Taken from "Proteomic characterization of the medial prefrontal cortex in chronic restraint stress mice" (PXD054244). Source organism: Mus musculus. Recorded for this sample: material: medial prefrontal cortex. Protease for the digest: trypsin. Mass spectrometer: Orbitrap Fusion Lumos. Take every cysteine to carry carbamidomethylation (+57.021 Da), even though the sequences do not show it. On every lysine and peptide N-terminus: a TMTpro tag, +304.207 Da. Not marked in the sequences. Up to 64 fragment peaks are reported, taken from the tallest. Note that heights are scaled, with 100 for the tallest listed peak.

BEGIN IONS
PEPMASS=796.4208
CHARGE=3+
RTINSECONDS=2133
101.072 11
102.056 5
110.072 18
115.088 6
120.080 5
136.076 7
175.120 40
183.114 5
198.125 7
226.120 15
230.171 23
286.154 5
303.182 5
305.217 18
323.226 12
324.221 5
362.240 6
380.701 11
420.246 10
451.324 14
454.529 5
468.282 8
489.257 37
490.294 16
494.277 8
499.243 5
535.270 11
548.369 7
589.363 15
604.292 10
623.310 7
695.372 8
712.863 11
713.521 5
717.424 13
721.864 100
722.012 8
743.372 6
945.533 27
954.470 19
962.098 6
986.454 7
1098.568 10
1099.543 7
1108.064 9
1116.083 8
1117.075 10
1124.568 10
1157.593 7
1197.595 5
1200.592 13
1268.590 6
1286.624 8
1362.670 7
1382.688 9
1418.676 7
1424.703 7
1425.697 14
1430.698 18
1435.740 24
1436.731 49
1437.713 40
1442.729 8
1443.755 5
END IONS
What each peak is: {"Imm-Q": 101.07, "y1+": 175.12, "int. PQ-CO": 198.13, "int. PQ": 226.12, "y2-NH3+": 286.15, "y2+": 303.18, "intact tag": 305.22, "b1+": 362.24, "y5++": 380.70, "y3+": 489.26, "b2+": 490.29, "b3+": 589.36, "y4+": 604.29, "y11-H2O++": 712.86, "b4+": 717.42, "y11++": 721.86, "y5-NH3+": 743.37, "b6+": 945.53, "y7-NH3+": 986.45, "b16-NH3++": 1098.57, "y8-NH3+": 1099.54, "y9-NH3+": 1200.59, "y11-H2O+": 1424.70, "y11-NH3+": 1425.70, "y11+": 1442.73}
Best match: GQVQLDPQTLQDRDWQR
Chance of being right: 0.99
Chemical formula: C96[13C]7H164N30[15N]2O33 | Precursor error: +3.8 ppm | Share of listed intensity explained: 50% | Bond coverage: 10 of 16 | Precursor neutral mass: 2386.241 Da | Residues the ladder does not order: L5-D6, P7-D12